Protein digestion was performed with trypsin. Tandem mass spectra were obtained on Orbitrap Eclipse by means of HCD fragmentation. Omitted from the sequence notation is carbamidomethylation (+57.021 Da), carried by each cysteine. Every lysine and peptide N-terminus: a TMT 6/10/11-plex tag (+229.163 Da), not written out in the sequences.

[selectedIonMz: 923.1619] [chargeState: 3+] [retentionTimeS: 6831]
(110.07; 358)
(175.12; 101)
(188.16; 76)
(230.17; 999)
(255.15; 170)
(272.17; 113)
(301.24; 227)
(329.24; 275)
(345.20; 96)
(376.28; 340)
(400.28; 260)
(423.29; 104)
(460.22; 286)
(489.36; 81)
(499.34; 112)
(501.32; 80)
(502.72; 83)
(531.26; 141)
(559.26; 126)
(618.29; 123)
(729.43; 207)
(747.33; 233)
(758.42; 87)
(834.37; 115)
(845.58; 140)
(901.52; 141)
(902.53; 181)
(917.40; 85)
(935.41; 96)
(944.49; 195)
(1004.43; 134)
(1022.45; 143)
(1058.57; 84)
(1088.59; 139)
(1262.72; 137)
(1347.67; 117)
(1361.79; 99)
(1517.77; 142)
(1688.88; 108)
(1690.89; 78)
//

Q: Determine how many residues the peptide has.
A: 22 amino acid residues.

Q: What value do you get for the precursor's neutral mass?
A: The m/z less the proton mass (1.00728), all multiplied by 3, is 2766.464 Da.

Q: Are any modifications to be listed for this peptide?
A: None.

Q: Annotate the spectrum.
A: 230.17 is tag ion, 345.20 is b1, 376.28 is y1, 423.29 is y5^2+, 460.22 is b2, 531.26 is b3, 618.29 is b4, 729.43 is y11-NH3^2+, 747.33 is b5, 834.37 is b6, 845.58 is y5, 917.40 is b7-H2O, 935.41 is b7, 1004.43 is b8-H2O, 1022.45 is b8, 1262.72 is y9, 1361.79 is y10

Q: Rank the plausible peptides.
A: DDASESTSLSALVTNSDLSLRK (prob. 98%)

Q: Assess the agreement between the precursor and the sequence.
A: By calculation the m/z is 923.1624, which means an error of -0.5 ppm.

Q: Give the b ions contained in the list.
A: b1, b2, b3, b4, b5, b6, b7 and b8.

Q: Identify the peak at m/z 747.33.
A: The ion observed at m/z 747.33 is b5. It represents the first 5 residues (DDASE), charge 1+.

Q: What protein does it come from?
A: FGFR1 oncogene partner 2 homolog (Fgfr1op2, Q9CRA9), residues 231 to 252.